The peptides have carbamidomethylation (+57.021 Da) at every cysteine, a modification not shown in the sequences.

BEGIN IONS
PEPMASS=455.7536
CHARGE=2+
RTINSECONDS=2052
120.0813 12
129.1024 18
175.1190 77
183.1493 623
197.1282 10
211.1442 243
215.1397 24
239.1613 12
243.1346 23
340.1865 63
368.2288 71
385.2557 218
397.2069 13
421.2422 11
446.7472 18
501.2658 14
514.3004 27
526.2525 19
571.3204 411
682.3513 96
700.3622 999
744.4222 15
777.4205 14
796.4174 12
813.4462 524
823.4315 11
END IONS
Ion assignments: 175.1190 [y1 +R], 385.2557 [y3 +PL], 514.3004 [y4 +Q(+0.98)], 571.3204 [y5 +G], 700.3622 [y6 +E], 813.4462 [y7 +L], 211.1442 [b2 +PL], 340.1865 [b3 +E], 397.2069 [b4 +G], 526.2525 [b5 +Q(+0.98)], 368.2288 [y3-NH3], 682.3513 [y6-H2O], 796.4174 [y7-NH3], 183.1493 [a2], 446.7472 [prec-H2O++], 215.1397 [int(LE-CO)], 243.1346 [int(LE)]
Possible sequences: {"PLEGQ(+0.98)PLR": "confident"}
Theoretical neutral mass: 909.4920 Da
Species: Homo sapiens

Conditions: Source organism: Homo sapiens. For digestion, trypsin was used. Ion dissociation was performed by HCD.